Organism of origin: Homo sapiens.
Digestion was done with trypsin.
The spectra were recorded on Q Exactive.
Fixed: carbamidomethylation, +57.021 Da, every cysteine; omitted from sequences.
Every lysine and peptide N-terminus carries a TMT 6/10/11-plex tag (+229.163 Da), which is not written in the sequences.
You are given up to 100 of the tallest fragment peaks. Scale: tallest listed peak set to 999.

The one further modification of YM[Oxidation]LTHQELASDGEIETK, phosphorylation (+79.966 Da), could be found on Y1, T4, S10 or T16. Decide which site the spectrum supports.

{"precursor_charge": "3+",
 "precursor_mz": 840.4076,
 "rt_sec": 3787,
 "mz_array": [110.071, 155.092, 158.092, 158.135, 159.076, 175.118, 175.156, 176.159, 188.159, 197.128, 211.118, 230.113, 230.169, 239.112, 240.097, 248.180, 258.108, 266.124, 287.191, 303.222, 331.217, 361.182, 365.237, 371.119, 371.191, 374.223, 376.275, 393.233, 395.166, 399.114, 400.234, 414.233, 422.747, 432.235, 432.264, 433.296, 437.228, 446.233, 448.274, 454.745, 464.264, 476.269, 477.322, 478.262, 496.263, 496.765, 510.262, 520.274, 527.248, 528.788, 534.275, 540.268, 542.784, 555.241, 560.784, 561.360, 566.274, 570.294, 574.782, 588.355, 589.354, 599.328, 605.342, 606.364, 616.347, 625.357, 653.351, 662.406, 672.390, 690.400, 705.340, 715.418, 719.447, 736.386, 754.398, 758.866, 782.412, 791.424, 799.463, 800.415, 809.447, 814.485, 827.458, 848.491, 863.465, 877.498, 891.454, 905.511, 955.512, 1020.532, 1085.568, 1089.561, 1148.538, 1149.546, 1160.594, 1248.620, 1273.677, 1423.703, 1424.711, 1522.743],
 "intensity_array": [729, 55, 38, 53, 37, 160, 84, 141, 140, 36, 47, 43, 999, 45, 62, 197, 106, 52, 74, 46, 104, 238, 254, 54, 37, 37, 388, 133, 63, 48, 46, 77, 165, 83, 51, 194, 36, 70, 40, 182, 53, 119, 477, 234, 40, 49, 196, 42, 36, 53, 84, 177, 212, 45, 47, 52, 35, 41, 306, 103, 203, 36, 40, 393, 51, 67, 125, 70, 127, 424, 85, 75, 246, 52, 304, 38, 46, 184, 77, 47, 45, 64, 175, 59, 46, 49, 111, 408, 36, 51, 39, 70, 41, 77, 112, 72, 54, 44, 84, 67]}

Answer: S10 (YM[Oxidation]LTHQELAS[Phospho]DGEIETK). Supporting ion data: b6++ at 510.262, b7++ at 574.782 and b4+ at 754.398. Fit: S10, not T4. S10 accounts for y2+ at 477.322, y3+ at 606.364 and y6+ at 905.511, which T16 cannot do. With the modification on S10 there is a fit to b6++ at 510.262, b7++ at 574.782 and b4+ at 754.398; with it on Y1 there is not.

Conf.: confident
Fragment annotation: H immonium 110.07; int. TH-CO 211.12; int. QE-CO 230.11; cleaved tag 230.17; int. TH 239.11; int. QE-H2O 240.10; int. QE 258.11; int. HQ 266.12; a1+ 365.24; int. QEL 371.19; y1+ 376.28; b1+ 393.23; int. HQE 395.17; b5-H2O++ 437.23; b5++ 446.23; b2-CH4SO+ 476.27; y2+ 477.32; b6++ 510.26; b2+ 540.27; b7-NH3++ 566.27; b7++ 574.78; y3-H2O+ 588.36; b3-CH4SO+ 589.35; y3+ 606.36; a3+ 625.36; b3+ 653.35; b4-CH4SO+ 690.40; y4+ 719.45; b4-H2O+ 736.39; b4+ 754.40; b11-H3PO4++ 758.87; b5-CH4SO+ 827.46; y5+ 848.49; a5+ 863.47; b5+ 891.45; y6+ 905.51; b6-CH4SO+ 955.51; y7+ 1020.53; y8-H3PO4+ 1089.56; y9-H3PO4+ 1160.59; y10-H3PO4+ 1273.68